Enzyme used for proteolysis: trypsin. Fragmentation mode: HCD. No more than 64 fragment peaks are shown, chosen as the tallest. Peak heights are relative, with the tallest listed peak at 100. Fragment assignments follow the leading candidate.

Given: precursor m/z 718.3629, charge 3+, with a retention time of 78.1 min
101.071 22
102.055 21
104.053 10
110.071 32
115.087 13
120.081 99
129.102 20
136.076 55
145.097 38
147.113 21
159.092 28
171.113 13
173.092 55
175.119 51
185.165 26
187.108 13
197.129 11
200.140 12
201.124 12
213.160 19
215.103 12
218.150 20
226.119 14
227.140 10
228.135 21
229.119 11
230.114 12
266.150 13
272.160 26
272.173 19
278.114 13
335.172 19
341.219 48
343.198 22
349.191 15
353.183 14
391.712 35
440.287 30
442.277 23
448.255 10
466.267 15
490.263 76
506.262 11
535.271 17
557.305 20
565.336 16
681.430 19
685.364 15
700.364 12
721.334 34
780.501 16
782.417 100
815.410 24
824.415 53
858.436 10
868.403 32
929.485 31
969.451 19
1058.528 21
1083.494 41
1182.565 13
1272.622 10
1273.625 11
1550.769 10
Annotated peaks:
ion	m/z
immonium E	102.055
immonium M	104.053
immonium F	120.081
y1-H2O	129.102
immonium Y	136.076
a2	145.097
y1	147.113
immonium W	159.092
internal AV	171.113
b2	173.092
y2-H2O	200.140
y2-NH3	201.124
y2	218.150
internal PPA	266.150
b3	272.160
b4	343.198
y3	349.191
internal PPAS	353.183
internal PPASL	466.267
b5	506.262
y4	535.271
internal PPASLV	565.336
b7	700.364
y6	721.334
y15-H2O 2+	815.410
y15 2+	824.415
b9	858.436
y7	868.403
y8	969.451
y9	1083.494
y10	1182.565
y14	1550.769
Peptide: TAVAYPPASLVNTFGEWMAK
Estimated confidence: 99%
Modifications: none | Precursor error: +0.3 ppm | Intensity explained: 51%
Another precursor seems to contribute: IVQVIGAVVDVEFPQDAVPR/3 at m/z 717.73, with y1 175.119, b2 213.160, y2 272.173, b3 341.219, b4 440.287, y4 442.277, y5 557.305, b7 681.430, y6 685.364, b8 780.501, y7 782.417, y8 929.485, y9 1058.528, y11 1272.622